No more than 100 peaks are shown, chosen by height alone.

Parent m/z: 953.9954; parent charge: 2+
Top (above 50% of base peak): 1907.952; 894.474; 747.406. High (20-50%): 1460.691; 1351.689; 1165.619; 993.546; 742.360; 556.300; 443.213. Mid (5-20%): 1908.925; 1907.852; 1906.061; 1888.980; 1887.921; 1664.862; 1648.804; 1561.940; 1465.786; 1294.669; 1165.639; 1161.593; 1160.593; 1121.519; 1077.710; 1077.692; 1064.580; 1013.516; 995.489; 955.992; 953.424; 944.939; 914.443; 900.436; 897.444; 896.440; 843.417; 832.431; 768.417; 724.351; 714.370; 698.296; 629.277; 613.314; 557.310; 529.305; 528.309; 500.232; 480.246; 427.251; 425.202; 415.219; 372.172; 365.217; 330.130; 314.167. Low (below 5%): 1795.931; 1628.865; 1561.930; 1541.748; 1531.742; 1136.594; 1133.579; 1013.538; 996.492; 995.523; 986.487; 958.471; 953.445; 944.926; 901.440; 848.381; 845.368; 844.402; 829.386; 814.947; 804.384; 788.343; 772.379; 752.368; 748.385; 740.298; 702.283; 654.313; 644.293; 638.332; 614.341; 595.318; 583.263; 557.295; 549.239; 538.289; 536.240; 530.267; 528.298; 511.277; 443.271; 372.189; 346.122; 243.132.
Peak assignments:
243.132 b2
330.130 internal-EEA
365.217 y3
372.172 b3
415.219 a4
425.202 b4-H2O
443.213 b4
480.246 y4
538.289 b5-H2O
556.300 b5
595.318 b6-H2O
613.314 b6
714.370 a7
724.351 b7-H2O
742.360 b7
747.406 y7
768.417 y15^2+
843.417 b8
894.474 y8
896.440 b9-H2O
897.444 b9-H2O M+1
914.443 b9
993.546 y9
995.489 b10-H2O
996.492 b10-H2O M+1
1013.516 b10
1064.580 y10
1160.593 b11
1161.593 b11 M+1
1165.619 y11
1294.669 y12
1351.689 y13
1664.862 y16
Shortlist:
1. IEEALGETAVFPGLDAFK | almost certain
Mods: none; Theoretical neutral mass: 1905.9724 Da; Bonds covered: 12 of 17; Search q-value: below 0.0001; Protein match: Enolase (eno, A0A3M7TCH9); Organism: Chryseobacterium nematophagum; Neutral mass: 1905.976 Da; Stretches of unproven order: I1-E2, P12-L14, A16-K18

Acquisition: The material is from Chryseobacterium nematophagum. Experimental condition: material: culture supernatant (secreted proteins); genotype: wild type; time: overnight culture; extract: TCA precipitation. The proteins were cleaved with trypsin. Mass spectrometer used: timsTOF HT.